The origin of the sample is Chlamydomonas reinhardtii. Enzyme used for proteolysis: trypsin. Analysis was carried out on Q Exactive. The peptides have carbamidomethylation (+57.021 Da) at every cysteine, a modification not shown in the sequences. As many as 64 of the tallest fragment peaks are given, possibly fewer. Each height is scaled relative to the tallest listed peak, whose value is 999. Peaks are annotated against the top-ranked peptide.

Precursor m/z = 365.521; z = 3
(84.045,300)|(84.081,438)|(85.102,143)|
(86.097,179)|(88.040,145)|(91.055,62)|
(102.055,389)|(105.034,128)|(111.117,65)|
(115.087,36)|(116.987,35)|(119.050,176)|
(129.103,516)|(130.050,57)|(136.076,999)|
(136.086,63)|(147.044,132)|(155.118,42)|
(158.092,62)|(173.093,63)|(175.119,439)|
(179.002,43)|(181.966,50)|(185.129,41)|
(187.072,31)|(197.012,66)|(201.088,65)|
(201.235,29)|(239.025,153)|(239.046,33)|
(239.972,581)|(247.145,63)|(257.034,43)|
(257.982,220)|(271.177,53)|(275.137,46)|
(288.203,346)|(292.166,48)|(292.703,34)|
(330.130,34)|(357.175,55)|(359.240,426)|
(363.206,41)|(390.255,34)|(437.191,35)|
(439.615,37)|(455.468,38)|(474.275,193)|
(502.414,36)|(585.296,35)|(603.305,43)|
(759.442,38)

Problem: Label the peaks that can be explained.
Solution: 84.045 -> immonium E-H2O, 84.081 -> immonium K-NH3, 86.097 -> immonium L/I, 88.040 -> immonium D, 102.055 -> immonium E, 136.076 -> immonium Y, 158.092 -> y1-NH3, 175.119 -> y1, 271.177 -> y2-NH3, 275.137 -> b2-NH3, 288.203 -> y2, 292.166 -> b2, 330.130 -> int AEE, 359.240 -> y3, 363.206 -> b3, 474.275 -> y4, 585.296 -> y5-H2O, 603.305 -> y5

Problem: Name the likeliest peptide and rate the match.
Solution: {"YKAEEDALR": "high, 98%"}